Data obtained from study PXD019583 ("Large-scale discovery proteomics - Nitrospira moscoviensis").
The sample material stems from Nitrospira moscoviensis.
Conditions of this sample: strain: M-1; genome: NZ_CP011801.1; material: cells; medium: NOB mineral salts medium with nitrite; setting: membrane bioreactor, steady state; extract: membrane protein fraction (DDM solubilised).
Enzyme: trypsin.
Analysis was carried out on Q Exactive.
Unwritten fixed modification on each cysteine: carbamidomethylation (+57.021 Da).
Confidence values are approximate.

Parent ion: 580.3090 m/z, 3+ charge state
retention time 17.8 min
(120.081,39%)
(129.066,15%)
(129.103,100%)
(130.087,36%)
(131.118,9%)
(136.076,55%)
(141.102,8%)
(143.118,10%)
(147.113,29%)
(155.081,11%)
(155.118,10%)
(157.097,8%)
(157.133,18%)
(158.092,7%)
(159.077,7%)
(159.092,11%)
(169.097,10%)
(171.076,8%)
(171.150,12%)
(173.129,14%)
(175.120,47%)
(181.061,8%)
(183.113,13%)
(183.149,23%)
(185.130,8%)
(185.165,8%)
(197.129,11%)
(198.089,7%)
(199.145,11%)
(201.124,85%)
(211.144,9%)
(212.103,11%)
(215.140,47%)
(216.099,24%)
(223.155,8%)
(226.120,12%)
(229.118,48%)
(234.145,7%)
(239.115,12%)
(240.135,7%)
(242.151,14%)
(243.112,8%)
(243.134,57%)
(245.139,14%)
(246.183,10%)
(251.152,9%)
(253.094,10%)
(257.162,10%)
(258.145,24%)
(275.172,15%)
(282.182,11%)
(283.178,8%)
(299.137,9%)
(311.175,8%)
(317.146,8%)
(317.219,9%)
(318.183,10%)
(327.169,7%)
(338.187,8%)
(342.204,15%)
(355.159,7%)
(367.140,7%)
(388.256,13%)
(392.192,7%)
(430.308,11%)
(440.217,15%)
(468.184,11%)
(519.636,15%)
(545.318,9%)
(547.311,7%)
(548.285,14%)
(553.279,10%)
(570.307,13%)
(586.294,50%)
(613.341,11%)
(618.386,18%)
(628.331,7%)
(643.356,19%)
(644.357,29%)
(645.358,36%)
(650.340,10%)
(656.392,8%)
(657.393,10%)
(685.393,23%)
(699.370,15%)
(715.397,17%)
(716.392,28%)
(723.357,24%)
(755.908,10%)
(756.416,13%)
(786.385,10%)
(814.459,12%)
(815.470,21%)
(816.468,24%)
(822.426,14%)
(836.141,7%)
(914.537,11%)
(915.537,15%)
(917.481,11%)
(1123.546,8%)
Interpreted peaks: 147.11 = y1, 275.17 = y2, 388.26 = y3, 613.34 = y10^2, 699.37 = y12^2, 755.91 = y13^2, 229.12 = b2, 342.20 = b3, 129.10 = y1-18, 130.09 = y1-17, 257.16 = y2-18, 258.15 = y2-17, 201.12 = a2, 756.42 = y13^2 isotope
Matches:
1. VELGDTQRDLSHLQK, probability 90%
Mods: none | Monoisotopic mass: 1737.9010 Da | Precursor mass error: +2.4 ppm | Explained intensity: 25% | Bond coverage: 6 of 14 | Neutral mass: 1737.905 Da | Residues whose order the peaks leave open: V1-E2, G4-D5, T6-H12